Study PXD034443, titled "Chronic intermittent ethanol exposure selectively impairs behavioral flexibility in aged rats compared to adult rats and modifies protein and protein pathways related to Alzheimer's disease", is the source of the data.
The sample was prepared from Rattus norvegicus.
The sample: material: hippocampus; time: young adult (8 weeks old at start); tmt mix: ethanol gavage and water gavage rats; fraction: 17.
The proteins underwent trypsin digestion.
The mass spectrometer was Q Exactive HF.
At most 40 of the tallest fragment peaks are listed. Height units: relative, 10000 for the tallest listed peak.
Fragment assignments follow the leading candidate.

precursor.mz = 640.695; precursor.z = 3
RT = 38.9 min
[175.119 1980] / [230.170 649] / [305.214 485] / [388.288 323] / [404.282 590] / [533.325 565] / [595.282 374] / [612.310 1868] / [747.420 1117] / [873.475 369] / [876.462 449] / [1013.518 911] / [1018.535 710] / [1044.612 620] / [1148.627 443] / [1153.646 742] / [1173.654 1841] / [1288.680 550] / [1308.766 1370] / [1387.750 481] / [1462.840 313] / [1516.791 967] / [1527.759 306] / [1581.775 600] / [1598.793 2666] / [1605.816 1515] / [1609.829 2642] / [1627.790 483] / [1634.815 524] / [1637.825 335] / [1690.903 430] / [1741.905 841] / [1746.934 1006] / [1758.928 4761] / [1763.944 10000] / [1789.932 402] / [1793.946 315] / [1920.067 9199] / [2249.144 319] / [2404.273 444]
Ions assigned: 175.119 y1 | 305.214 intact tag | 404.282 b1 | 533.325 b2 | 595.282 y6-NH3 | 612.310 y6 | 747.420 b4 | 873.475 b11++ | 876.462 b5 | 1044.612 y7 | 1173.654 y8 | 1288.680 y9 | 1308.766 b6 | 1387.750 y10 | 1462.840 b8 | 1516.791 y11 | 1920.067 parent
Best candidate: (tmtpro)-VEVDEK(tmtpro)PGPADR
Confidence in the match: 99%
Other possibilities: -
Mods: a TMTpro tag on the N-terminus and a TMTpro tag on K6 | Chemical formula: C71[13C]14H140N18[15N]4O27 | Precursor neutral mass: 1919.063 Da